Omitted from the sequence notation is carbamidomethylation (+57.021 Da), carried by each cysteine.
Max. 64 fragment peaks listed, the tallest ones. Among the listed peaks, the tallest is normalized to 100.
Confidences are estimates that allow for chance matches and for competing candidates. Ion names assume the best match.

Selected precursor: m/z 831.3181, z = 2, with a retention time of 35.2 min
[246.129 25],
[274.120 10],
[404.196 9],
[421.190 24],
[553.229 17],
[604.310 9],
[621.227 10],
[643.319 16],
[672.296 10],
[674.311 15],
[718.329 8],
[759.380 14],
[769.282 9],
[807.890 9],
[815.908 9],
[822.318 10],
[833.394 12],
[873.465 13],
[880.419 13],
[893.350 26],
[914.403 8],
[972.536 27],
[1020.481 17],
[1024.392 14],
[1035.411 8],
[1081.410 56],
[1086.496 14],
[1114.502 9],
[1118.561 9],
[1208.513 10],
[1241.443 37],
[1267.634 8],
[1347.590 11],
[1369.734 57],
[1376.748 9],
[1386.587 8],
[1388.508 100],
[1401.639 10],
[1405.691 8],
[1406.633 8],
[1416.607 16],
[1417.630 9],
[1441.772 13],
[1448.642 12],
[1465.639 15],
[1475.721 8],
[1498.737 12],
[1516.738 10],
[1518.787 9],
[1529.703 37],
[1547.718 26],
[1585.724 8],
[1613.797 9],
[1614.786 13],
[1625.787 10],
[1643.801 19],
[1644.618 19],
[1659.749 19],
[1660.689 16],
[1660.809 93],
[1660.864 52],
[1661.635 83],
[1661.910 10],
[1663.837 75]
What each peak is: 404.196 y3 +CPK | 893.350 y7 | 1024.392 y8 +M | 1081.410 y9 +G | 1241.443 y10 +C | 621.227 y10(2+) | 1388.508 y11 +F | 274.120 b2 +CI | 421.190 b3 +F | 769.282 b6 +CGM | 246.129 a2 | 822.318 p-H2O(2+)
Top candidate: CIFCGMCEEACPK (0.99)
PTMs: only the fixed ones
Chemical formula: C66H104N18O22S5
Calculated mass: 1660.6176 Da
Error: +2.4 ppm
Backbone bonds with an ion: 6 of 12
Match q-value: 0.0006
Protein match: NADH-quinone oxidoreductase subunit I (nuoI, A0A3M7LFL3)
Residues: 123-135
Precursor neutral mass: 1660.622 Da
Order not shown by the fragments: C1-I2, C7-A10, C11-K13

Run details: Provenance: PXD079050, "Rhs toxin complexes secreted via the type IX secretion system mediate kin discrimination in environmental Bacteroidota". Sample species: Chryseobacterium nematophagum. Conditions of this sample: material: culture supernatant (secreted proteins); genotype: wild type; time: overnight culture; extract: TCA precipitation. The peptides result from digestion with trypsin. Instrument: timsTOF HT.